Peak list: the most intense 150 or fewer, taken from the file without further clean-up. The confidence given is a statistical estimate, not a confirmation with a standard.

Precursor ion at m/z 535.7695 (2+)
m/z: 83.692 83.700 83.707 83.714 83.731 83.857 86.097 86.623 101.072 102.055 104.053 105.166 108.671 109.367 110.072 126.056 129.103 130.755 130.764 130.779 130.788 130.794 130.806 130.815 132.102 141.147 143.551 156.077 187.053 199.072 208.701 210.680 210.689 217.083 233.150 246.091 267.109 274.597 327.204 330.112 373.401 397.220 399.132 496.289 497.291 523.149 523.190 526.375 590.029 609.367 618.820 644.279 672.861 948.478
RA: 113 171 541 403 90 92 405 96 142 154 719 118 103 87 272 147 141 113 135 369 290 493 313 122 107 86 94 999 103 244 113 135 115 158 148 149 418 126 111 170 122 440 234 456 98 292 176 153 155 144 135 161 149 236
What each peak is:
  86.097 Imm-L/I
  101.072 Imm-Q
  102.055 a1
  104.053 Imm-M
  110.072 Imm-H
  156.077 y1
  199.072 b2-H2O
  217.083 b2
  267.109 y2-NH3
  327.204 int NIV
  330.112 b3-H2O
  397.220 y3
  496.289 y4
  497.291 y4 M+1
  609.367 y5
Match: ESMNIVLQH
Reliability: high
Mods: none
Theoretical neutral mass: 1069.5226 Da
Error: +1.7 ppm
Share of listed intensity explained: 42%
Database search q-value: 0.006
Source protein: GPN-loop GTPase 3 (GPN3, Q9UHW5)
Organism: Homo sapiens

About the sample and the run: The sample was prepared from Homo sapiens. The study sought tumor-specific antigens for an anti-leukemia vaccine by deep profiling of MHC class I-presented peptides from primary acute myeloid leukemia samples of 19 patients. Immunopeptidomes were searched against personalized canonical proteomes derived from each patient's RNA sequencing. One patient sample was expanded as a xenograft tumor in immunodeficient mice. Digestion: none; peptides measured without protease treatment. Instrument: Q Exactive HF.